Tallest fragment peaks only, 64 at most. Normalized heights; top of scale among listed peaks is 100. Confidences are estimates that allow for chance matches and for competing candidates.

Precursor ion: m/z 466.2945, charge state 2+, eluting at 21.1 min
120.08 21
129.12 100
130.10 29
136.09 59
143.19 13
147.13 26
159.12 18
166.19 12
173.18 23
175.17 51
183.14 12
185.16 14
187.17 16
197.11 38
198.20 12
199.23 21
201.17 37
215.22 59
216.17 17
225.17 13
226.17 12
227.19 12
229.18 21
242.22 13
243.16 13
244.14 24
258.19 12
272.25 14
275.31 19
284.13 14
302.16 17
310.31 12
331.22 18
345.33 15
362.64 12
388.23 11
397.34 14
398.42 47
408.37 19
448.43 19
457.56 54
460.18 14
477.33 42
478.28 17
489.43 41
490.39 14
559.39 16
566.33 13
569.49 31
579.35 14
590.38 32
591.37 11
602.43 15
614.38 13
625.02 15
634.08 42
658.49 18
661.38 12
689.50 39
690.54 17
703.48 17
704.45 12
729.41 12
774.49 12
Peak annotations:
147.13  y1 +K
275.31  y2 +K
388.23  y3 +I
489.43  y4 +T
602.43  y5 +I
689.50  y6 +S
345.33  y6^2
129.12  y1-H2O
258.19  y2-NH3
225.17  b2-H2O
215.22  a2
302.16  a3
457.56  prec-H2O^2
490.39  y4 isotope
690.54  y6 isotope
First choice: ELSITIKK (confidence 0.99)
Theoretical neutral mass: 930.5750 Da
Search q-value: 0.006
Protein: Uncharacterized protein (A0A913WWE5)
Protein positions: 379-386

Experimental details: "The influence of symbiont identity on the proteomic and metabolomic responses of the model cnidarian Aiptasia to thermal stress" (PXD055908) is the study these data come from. The sample was sourced from Exaiptasia diaphana. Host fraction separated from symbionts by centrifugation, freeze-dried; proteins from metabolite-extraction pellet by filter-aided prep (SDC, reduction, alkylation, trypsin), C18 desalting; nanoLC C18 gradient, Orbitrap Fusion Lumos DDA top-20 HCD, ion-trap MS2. Recorded for this sample: material: host tissue fraction (symbionts removed). Digestion enzyme: trypsin. The instrument in this experiment was Orbitrap Fusion Lumos; ions were fragmented by HCD. Low-resolution MS/MS; allow 0.5 m/z on fragment masses.